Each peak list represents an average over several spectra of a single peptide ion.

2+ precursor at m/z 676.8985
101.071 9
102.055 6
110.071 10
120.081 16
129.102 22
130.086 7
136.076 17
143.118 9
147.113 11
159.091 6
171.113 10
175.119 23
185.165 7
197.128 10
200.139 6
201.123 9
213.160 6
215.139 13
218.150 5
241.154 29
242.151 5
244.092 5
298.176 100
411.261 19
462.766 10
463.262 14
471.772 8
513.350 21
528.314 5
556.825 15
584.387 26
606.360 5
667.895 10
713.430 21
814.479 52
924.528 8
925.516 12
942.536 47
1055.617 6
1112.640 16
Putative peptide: (+42.01)-VVGLQTEAPLKR (confidence 99%)
Elemental formula: C60H105N17O18
Calculated mass: 1351.7823 Da
Share of listed intensity explained: 77%
Backbone bonds with an ion: 9 of 11
Identified fragments:
* 101.071 = Imm-Q
* 102.055 = Imm-E
* 143.118 = internal-GL-CO
* 171.113 = internal-GL
* 175.119 = y(1)
* 213.160 = a(2)
* 241.154 = b(2)
* 242.151 = internal-LQ
* 298.176 = b(3)
* 411.261 = b(4)
* 462.766 = y(8)-H2O^2
* 463.262 = y(8)-NH3^2
* 471.772 = y(8)^2
* 513.350 = y(4)
* 528.314 = y(9)^2
* 556.825 = y(10)^2
* 584.387 = y(5)
* 606.360 = y(11)^2
* 667.895 = p-H2O^2
* 713.430 = y(6)
* 814.479 = y(7)
* 924.528 = y(8)-H2O
* 925.516 = y(8)-NH3
* 942.536 = y(8)
* 1055.617 = y(9)
* 1112.640 = y(10)

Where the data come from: Derived from Escherichia coli. The experiment used HCD for fragmentation.